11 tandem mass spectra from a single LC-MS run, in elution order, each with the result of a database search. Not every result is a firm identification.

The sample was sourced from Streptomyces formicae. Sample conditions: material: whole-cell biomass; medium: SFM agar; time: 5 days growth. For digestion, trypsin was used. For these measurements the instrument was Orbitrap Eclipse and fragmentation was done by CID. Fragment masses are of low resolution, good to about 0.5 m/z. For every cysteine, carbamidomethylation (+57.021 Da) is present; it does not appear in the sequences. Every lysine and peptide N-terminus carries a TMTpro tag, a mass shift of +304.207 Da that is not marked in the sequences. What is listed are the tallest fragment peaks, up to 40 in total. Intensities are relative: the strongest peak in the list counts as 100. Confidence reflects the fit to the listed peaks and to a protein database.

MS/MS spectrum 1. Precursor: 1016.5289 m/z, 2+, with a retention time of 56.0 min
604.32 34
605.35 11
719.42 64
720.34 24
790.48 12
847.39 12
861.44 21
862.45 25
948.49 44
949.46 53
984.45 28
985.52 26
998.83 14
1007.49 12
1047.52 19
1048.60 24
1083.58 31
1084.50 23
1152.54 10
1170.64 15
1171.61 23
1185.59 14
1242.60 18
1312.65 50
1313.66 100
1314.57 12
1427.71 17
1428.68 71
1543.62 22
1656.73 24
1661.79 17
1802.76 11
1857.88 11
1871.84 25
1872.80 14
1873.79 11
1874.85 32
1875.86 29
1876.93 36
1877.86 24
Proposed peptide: ALDDAGHVSPYTEPVR isolated at M+1
Posterior probability: 0.90
Intensity explained: 39%
Protein match: Ring canal kelch-like protein (KY5_0169, A0A291Q108)
Protein's organism: Streptomyces formicae
Marked peaks: 604.32 (b3), 605.35 (b3 M+1), 719.42 (b4), 720.34 (b4 M+1), 790.48 (b5), 847.39 (b6), 861.44 (y7), 948.49 (y8), 984.45 (b7), 1047.52 (y9), 1083.58 (b8), 1084.50 (b8 M+1), 1152.54 (b9-H2O), 1170.64 (b9), 1312.65 (y12), 1427.71 (y13)

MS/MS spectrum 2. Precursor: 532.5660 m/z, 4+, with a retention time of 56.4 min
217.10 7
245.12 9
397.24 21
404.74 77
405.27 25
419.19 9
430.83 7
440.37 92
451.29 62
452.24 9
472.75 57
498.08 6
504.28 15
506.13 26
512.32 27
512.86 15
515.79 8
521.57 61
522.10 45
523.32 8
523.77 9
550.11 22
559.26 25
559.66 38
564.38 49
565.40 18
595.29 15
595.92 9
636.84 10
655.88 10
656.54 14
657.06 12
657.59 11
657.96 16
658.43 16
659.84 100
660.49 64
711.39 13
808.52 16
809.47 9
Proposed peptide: AKEHDEPFLK isolated at M+1
Posterior probability: 0.95
Intensity explained: 59%
Protein match: Deferrochelatase (KY5_2274, A0A291Q6R2)
Protein's organism: Streptomyces formicae
Marked peaks: 397.24 (y7^3 or b5^3), 404.74 (b2^2 or y4^2), 440.37 (y8^3 or b6^3), 451.29 (y1), 452.24 (y1 M+1), 472.75 (b7^3), 521.57 (b8^3), 559.66 (b9^3), 564.38 (y2), 565.40 (y2 M+1), 595.29 (y7^2 or b5^2), 659.84 (y8^2 or b6^2), 711.39 (y3), 808.52 (y4 or b2)

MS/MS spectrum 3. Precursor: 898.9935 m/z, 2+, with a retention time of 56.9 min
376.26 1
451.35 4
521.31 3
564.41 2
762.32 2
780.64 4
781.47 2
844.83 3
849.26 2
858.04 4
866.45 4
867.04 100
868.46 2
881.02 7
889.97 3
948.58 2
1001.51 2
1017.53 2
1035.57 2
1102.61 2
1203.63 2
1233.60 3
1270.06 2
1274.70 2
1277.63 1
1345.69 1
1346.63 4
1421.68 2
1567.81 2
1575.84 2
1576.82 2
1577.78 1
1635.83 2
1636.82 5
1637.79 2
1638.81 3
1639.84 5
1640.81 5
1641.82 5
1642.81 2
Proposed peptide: AM[+15.9949]ATTGYSELK isolated at M+1
Posterior probability: 0.45
Also possible: none of these, probability 0.55
Marked peaks: 451.35 (y1), 564.41 (y2), 780.64 (y4), 781.47 (y4 M+1), 1345.69 (b10)

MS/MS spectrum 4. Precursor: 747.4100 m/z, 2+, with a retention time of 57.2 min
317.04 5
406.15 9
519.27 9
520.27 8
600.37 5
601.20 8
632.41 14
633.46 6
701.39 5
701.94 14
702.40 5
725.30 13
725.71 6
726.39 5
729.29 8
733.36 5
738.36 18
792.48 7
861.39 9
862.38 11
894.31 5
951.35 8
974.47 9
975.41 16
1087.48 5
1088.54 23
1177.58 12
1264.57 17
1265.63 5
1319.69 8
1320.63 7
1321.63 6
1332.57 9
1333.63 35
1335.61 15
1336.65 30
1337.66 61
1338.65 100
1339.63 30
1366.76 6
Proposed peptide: TILCTGPEAAR isolated at M+1
Posterior probability: 0.90
Intensity explained: 14%
Protein match: Aldehyde dehydrogenase (KY5_6966c, A0A291QKI1)
Protein's organism: Streptomyces formicae
Marked peaks: 317.04 (y3), 406.15 (b1), 519.27 (b2), 600.37 (y6), 632.41 (b3), 633.46 (b3 M+1), 701.39 (y7), 792.48 (b4), 861.39 (y8), 974.47 (y9), 1087.48 (y10)

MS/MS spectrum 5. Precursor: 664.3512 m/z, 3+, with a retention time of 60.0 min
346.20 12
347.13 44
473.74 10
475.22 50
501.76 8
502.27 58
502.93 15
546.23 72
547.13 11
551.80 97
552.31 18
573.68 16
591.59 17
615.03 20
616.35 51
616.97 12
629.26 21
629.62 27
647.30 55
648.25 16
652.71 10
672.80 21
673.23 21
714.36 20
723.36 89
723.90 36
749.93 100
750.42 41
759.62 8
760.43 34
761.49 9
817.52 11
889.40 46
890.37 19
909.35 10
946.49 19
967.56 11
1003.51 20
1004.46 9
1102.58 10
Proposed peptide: VVGADAEGVEITAQN[+0.9840]GR
Posterior probability: 0.80
Also possible: VVGADAEGVEITAQ[+0.9840]NGR, probability 0.10; none of these, probability 0.10
The doubt is over which residue is modified.
Protein match: DNA topoisomerase 1 (topA, A0A291QD26)
Protein's organism: Streptomyces formicae
Marked peaks (best match): 347.13 (y3), 473.74 (b7^2), 475.22 (y4), 502.27 (b8^2), 546.23 (y5), 547.13 (y5 M+1), 551.80 (b9^2), 616.35 (b10^2), 629.26 (y6-H2O), 647.30 (y6), 648.25 (y6 M+1), 673.23 (b11^2), 714.36 (b12-H2O^2), 723.36 (b12^2), 749.93 (b13-H2O^2), 760.43 (y7), 761.49 (y7 M+1), 817.52 (b6), 889.40 (y8), 890.37 (y8 M+1), 909.35 (b16^2), 946.49 (b7), 1003.51 (b8), 1004.46 (b8 M+1), 1102.58 (b9)

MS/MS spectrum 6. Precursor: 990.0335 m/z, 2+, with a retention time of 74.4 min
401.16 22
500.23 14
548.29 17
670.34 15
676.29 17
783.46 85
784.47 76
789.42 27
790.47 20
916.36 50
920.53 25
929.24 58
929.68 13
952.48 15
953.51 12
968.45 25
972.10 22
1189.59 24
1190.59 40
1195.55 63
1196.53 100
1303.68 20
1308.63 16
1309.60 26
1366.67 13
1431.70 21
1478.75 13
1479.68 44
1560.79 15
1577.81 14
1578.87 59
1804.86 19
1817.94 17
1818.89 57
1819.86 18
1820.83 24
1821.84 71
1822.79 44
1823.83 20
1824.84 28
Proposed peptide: NEQIYQ[+0.9840]DIGIVPER
Posterior probability: 0.70
Also possible: NEQIYQDIGIVPER isolated at M+1, probability 0.20
The extra dalton could be deamidation or an isotope peak.
Protein match: ABC-type multidrug transport system, ATPase component (KY5_3989c, A0A291QBZ3)
Protein's organism: Streptomyces formicae
Marked peaks (best match): 401.16 (y3), 500.23 (y4), 548.29 (b2), 670.34 (y6), 676.29 (b3), 783.46 (y7), 789.42 (b4), 952.48 (b5), 1190.59 (y10), 1196.53 (b7), 1303.68 (y11), 1309.60 (b8), 1366.67 (b9), 1431.70 (y12), 1479.68 (b10), 1560.79 (y13), 1578.87 (b11), 1804.86 (b13)

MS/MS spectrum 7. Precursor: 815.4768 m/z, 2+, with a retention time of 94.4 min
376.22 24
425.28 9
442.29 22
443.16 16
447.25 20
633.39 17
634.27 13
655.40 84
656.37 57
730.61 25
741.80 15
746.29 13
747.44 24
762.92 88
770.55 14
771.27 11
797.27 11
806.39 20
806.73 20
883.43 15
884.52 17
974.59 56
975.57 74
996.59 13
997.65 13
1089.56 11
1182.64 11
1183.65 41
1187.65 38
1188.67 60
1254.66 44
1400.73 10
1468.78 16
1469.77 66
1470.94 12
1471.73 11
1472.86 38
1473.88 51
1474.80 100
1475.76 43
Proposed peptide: AAWLLDNVPGLR isolated at M+1
Posterior probability: 0.95
Intensity explained: 28%
Protein match: Glycerol kinase (glpK, A0A291Q3S2)
Protein's organism: Streptomyces formicae
Marked peaks: 376.22 (b1), 425.28 (y4-NH3), 442.29 (y4), 447.25 (b2), 633.39 (b3), 655.40 (y6), 770.55 (y7), 806.73 (p-NH3^2), 883.43 (y8), 974.59 (b6), 996.59 (y9), 1182.64 (y10), 1187.65 (b8)

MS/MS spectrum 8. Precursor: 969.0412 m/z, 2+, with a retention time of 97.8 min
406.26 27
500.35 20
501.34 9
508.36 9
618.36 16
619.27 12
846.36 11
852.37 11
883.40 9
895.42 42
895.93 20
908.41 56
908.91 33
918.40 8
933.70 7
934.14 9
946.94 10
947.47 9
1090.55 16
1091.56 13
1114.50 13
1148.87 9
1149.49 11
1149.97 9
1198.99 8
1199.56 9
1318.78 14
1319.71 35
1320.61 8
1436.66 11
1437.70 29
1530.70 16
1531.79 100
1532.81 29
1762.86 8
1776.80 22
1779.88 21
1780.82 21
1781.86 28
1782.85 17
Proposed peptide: TPDEVGALYADLVLR isolated at M+1
Posterior probability: 0.55
Also possible: none of these, probability 0.45
Marked peaks: 406.26 (b1), 500.35 (y4), 501.34 (y4 M+1), 508.36 (y9-H2O^2), 618.36 (b3), 846.36 (b5), 1090.55 (y10), 1091.56 (y10 M+1), 1318.78 (y12), 1436.66 (b11), 1530.70 (y14), 1531.79 (b12-H2O), 1532.81 (b12-H2O M+1)

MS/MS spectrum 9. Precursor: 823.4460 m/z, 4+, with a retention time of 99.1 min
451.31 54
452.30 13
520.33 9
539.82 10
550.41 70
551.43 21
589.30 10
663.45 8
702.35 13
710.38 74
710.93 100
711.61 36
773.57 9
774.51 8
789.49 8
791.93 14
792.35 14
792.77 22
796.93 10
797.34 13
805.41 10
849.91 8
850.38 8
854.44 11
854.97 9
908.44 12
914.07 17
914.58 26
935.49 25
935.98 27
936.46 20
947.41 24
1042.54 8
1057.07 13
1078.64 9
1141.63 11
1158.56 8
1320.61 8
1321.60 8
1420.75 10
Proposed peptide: NTPGVTGFVGNAYDPYPLTLDEIVK isolated at M+2
Posterior probability: 0.55
Also possible: NTPGVTGFVGN[+0.9840]AYDPYPLTLDEIVK isolated at M+1, probability 0.35
The extra dalton could be deamidation or an isotope peak.
Protein match: Transcription termination/antitermination protein NusG (nusG, A0ABY3WH70)
Protein's organism: Streptomyces formicae
Marked peaks (best match): 451.31 (y1), 452.30 (y1 M+1), 520.33 (b2), 550.41 (y2), 551.43 (y2 M+1), 589.30 (a3 or b9^2), 663.45 (y3), 710.38 (b12^2), 773.57 (b5), 791.93 (b13^2), 792.77 (y4), 849.91 (b14^2), 854.44 (y12^2), 914.58 (b7-NH3), 935.98 (y13^2), 1078.64 (b8), 1320.61 (a11)

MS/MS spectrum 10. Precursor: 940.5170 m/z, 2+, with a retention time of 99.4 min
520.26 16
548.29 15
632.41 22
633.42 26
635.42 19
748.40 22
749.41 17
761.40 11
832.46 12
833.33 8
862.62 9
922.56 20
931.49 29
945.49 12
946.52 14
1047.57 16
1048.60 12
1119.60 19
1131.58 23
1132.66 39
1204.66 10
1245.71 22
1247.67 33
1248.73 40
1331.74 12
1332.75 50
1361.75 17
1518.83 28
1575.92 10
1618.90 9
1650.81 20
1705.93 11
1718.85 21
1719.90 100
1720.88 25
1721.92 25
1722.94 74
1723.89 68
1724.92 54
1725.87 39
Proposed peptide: GWSLGELAELSGISR isolated at M+1
Posterior probability: 0.99
Intensity explained: 27%
Protein match: HigA protein (Antitoxin to HigB) (KY5_7177, A0A291QL73)
Protein's organism: Streptomyces formicae
Marked peaks: 520.26 (a2), 548.29 (b2), 632.41 (y6), 635.42 (b3), 748.40 (b4), 761.40 (y7), 832.46 (y8), 833.33 (y8 M+1), 945.49 (y9), 1047.57 (b7), 1048.60 (b7 M+1), 1131.58 (y11), 1247.67 (b9), 1331.74 (y13), 1332.75 (a10)

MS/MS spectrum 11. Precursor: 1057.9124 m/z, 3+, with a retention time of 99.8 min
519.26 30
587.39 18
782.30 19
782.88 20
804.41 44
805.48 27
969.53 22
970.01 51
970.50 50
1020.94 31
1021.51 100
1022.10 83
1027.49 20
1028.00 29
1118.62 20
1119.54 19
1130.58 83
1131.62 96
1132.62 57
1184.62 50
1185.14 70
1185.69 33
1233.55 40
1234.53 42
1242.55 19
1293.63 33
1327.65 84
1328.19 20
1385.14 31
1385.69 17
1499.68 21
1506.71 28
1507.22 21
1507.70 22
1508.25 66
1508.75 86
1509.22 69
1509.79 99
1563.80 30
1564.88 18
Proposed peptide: VDGLDAGADDYLVKPFALDELVAR isolated at M+1
Posterior probability: 0.90
Intensity explained: 34%
Protein match: Tricarboxylate transport transcriptional regulator TctD (KY5_5541c, A0A291QFS0)
Protein's organism: Streptomyces formicae
Marked peaks: 519.26 (b2), 587.39 (y5), 804.41 (b5), 805.48 (b5 M+1), 970.01 (y14^2), 1021.51 (b14^2), 1027.49 (y15^2), 1118.62 (b9), 1130.58 (y10), 1184.62 (y19^2), 1233.55 (b10), 1509.79 (b12)